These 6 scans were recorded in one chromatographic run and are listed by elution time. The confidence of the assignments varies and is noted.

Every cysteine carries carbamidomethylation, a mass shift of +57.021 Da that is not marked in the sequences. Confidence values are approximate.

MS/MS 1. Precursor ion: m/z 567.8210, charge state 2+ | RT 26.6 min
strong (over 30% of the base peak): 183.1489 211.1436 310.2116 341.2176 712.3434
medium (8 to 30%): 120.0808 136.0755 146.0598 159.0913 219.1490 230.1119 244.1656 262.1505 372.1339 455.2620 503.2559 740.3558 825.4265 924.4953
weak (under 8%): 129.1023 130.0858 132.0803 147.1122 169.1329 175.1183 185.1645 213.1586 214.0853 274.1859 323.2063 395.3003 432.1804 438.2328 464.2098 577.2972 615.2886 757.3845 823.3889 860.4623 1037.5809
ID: PIVLPCNPPK [0.99]
Mass error: +0.7 ppm
Matched intensity: 72%
Annotated peaks:
mz,ion
147.1122,y1
244.1656,y2
341.2176,y3
455.2620,y4
615.2886,y5
712.3434,y6
825.4265,y7
924.4953,y8
1037.5809,y9
211.1436,b2
310.2116,b3
129.1023,y1-H2O
130.0858,y1-NH3
323.2063,y3-H2O
438.2328,y4-NH3
183.1489,a2
185.1645,int(IV-CO)
213.1586,int(IV)
372.1339,int(PCN)

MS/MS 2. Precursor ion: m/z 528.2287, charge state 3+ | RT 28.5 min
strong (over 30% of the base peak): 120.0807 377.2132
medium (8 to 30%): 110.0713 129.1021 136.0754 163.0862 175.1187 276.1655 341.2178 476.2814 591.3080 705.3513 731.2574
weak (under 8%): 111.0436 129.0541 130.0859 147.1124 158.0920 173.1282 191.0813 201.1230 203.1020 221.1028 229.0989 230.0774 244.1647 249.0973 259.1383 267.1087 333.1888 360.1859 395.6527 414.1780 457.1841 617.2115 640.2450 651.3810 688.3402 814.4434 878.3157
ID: (carb)-FEHCNFNDVTTR [0.99]
Mass error: +0.8 ppm
Matched intensity: 78%
Annotated peaks:
mz,ion
175.1187,y1
276.1655,y2
377.2132,y3
476.2814,y4
591.3080,y5
705.3513,y6
191.0813,b1
457.1841,b3
617.2115,b4
731.2574,b5
878.3157,b6
158.0920,y1-NH3
259.1383,y2-NH3
360.1859,y3-NH3
163.0862,a1
173.1282,int(VT-CO)
201.1230,int(VT)
203.1020,int(TT)
230.0774,int(ND)
249.0973,int(EH-H2O)
267.1087,int(EH)
110.0713,imm(H)
120.0807,imm(F)

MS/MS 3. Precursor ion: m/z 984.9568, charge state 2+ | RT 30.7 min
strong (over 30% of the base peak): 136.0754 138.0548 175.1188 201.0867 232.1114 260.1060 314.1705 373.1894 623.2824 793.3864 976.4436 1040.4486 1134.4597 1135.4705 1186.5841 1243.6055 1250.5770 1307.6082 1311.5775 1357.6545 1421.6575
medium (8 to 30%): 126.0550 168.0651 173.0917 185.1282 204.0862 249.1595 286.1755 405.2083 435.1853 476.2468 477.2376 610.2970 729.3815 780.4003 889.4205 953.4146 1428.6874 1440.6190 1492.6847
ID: AEIYANGPISCGIM(ox)ATER [0.90]
Mass error: -4.6 ppm
Matched intensity: 63%
Annotated peaks:
mz,ion
175.1188,y1
405.2083,y3
476.2468,y4
623.2824,y5
793.3864,y7
953.4146,y8
1040.4486,y9
1250.5770,y11
1307.6082,y12
1421.6575,y13
1492.6847,y14
201.0867,b2
314.1705,b3
477.2376,b4
889.4205,y8-CH4SO
1186.5841,y11-CH4SO
1243.6055,y12-CH4SO
1357.6545,y13-CH4SO
1428.6874,y14-CH4SO
173.0917,a2
286.1755,a3
976.4436,parent-NH3++
136.0754,imm(Y)

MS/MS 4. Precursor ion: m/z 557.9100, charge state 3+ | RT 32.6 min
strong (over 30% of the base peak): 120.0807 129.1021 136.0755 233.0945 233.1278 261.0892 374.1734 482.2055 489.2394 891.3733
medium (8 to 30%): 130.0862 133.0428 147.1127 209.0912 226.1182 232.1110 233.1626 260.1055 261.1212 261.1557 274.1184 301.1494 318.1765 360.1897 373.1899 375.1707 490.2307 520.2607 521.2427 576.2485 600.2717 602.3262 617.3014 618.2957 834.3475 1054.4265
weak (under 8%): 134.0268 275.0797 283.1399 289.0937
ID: CVLFPYGGCQGNGNK selected as M+1 [0.90]
Matched intensity: 59%
Annotated peaks:
mz,ion
147.1127,y1
261.1557,y2
318.1765,y3
489.2394,y5
834.3475,y8
891.3733,y9
1054.4265,y10
576.2485,y11++
260.1055,b2
373.1899,b3
520.2607,b4
129.1021,y1-H2O
130.0862,y1-NH3
301.1494,y3-NH3
600.2717,y6-NH3
133.0428,a1
232.1110,a2
233.1278,int(PY-CO)
261.1212,int(PY)
275.0797,int(GGC)
289.0937,int(CQ)
120.0807,imm(F)
136.0755,imm(Y)

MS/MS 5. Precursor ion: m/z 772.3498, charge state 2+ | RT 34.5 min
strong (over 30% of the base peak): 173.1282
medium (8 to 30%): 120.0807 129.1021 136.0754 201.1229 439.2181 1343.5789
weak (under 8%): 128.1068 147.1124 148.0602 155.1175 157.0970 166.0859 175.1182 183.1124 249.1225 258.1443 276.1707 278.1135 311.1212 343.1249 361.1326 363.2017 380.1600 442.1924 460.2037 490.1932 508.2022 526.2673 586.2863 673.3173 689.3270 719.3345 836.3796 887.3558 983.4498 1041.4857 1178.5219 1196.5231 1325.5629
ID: TVGSDTFYSFKYE [0.99]
Mass error: -1.8 ppm
Matched intensity: 85%
Annotated peaks:
mz,ion
148.0602,y1
311.1212,y2
439.2181,y3
586.2863,y4
673.3173,y5
836.3796,y6
983.4498,y7
1343.5789,y11
201.1229,b2
258.1443,b3
460.2037,b5
1325.5629,y11-H2O
183.1124,b2-H2O
442.1924,b5-H2O
173.1282,a2
129.1021,int(VG-CO)
157.0970,int(VG)
249.1225,int(TF)
276.1707,int(FK)
361.1326,int(GSDT)
363.2017,int(SFK)
526.2673,int(YSFK)
120.0807,imm(F)
136.0754,imm(Y)

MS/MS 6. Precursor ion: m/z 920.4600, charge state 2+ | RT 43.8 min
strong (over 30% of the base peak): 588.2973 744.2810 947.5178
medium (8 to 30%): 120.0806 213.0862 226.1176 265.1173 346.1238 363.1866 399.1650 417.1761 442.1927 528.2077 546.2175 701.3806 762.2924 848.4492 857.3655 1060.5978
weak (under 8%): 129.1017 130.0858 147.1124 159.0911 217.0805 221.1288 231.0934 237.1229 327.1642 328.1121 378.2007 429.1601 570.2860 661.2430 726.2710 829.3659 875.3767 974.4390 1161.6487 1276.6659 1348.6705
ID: QGFTEDTIVFLPQTDK selected as M+1 [0.80] or Q(deam)GFTEDTIVFLPQTDK [0.10]
Annotated peaks, taking the likeliest candidate:
mz,ion
147.1124,y1
363.1866,y3
588.2973,y5
701.3806,y6
848.4492,y7
947.5178,y8
1060.5978,y9
1161.6487,y10
1276.6659,y11
1348.6705,b12
129.1017,y1-H2O
130.0858,y1-NH3
570.2860,y5-H2O
417.1761,b4-NH3
546.2175,b5-NH3
661.2430,b6-NH3
762.2924,b7-NH3
875.3767,b8-NH3
974.4390,b9-NH3
217.0805,int(DT)
226.1176,int(PQ)
327.1642,int(PQT)
328.1121,int(TED-H2O)
346.1238,int(TED)
442.1927,int(PQTD)
120.0806,imm(F)

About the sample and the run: The sample originates from Homo sapiens. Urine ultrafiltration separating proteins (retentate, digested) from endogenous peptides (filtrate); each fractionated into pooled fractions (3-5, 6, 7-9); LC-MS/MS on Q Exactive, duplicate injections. Sample conditions: material: urine; clinical group: healthy; extract: protein fraction (ultrafiltration retentate, digested); fraction: fraction 3-5; method: LC-MS/MS, Q Exactive. Which fragmentation method? HCD.